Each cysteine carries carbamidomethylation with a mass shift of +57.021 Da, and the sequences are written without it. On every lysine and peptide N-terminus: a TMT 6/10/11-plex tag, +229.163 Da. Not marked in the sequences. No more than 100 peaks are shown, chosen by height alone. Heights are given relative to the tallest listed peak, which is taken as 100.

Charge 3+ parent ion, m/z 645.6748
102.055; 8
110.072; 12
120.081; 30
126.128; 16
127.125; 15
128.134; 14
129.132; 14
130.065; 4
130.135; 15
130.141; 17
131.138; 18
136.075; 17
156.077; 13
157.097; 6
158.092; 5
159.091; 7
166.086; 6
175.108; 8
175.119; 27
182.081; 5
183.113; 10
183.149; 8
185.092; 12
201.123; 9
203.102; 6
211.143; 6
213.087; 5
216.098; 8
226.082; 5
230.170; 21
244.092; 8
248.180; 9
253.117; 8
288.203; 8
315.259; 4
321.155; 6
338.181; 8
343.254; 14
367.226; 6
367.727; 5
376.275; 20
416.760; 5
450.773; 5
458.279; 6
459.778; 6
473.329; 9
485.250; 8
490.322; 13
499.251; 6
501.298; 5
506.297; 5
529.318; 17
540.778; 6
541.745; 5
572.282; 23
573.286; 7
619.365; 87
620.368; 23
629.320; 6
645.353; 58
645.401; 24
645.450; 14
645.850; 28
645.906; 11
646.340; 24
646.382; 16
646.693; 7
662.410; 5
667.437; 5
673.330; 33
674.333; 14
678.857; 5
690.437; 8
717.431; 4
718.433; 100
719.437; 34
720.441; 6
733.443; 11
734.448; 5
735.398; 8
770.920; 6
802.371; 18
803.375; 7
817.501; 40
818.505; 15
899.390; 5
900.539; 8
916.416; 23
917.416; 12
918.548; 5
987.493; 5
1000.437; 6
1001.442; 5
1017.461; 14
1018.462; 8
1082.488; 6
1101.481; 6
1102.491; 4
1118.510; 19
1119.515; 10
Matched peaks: 175.119 is y1; 338.181 is y2; 485.250 is y3; 572.282 is y4; 673.330 is y5; 802.371 is y6; 916.416 is y7; 1017.461 is y8; 1118.510 is y9; 343.254 is b1; 490.322 is b2; 619.365 is b3; 718.433 is b4; 817.501 is b5; 918.548 is b6; 158.092 is y1-NH3; 321.155 is y2-NH3; 899.390 is y7-NH3; 1000.437 is y8-NH3; 1101.481 is y9-NH3; 900.539 is b6-H2O; 315.259 is a1; 690.437 is a4; 175.108 is internal-TT-CO; 183.113 is internal-VT-H2O; 185.092 is internal-TT-H2O; 201.123 is internal-VT; 203.102 is internal-TT; 216.098 is internal-TN; 226.082 is internal-NE-H2O; 244.092 is internal-NE; 102.055 is imm(E); 120.081 is imm(F); 136.075 is imm(Y); 230.170 is cleaved tag; 126.128 is tag reporter; 127.125 is tag reporter; 128.134 is tag reporter; 129.132 is tag reporter; 130.135 is tag reporter; 130.141 is tag reporter; 131.138 is tag reporter; 573.286 is y4 M+1; 620.368 is b3 M+1; 674.333 is y5 M+1; 719.437 is b4 M+1; 720.441 is b4 M+2; 803.375 is y6 M+1; 818.505 is b5 M+1; 917.416 is y7 M+1; 1001.442 is y8-NH3 M+1; 1018.462 is y8 M+1; 1102.491 is y9-NH3 M+1; 1119.515 is y9 M+1
Leading candidate: LFEVVTTNETSFYR (confidence 0.99)
Modifications: only the fixed ones
Molecular formula: C86[13C]4H136N19[15N]O27
Theoretical neutral mass: 1933.9988 Da
Precursor error: +1.9 ppm
Matched intensity: 66%
Bond coverage: 13 of 13
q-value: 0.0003
Protein match: protein-glutamate O-methyltransferase (DQK91_12875, A0A6P1ZFV8)
Protein's organism: Oceanidesulfovibrio marinus
Neutral mass: 1934.003 Da
Order not fixed by the main ion series: none

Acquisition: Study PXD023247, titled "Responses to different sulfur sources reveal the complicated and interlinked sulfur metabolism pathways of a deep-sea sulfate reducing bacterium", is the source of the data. This one is from Oceanidesulfovibrio marinus. Recorded for this sample: run type: fraction series; strain: CS1; material: cells. Enzyme: trypsin. The fragmentation method was HCD, and the measurements were made on Q Exactive Plus.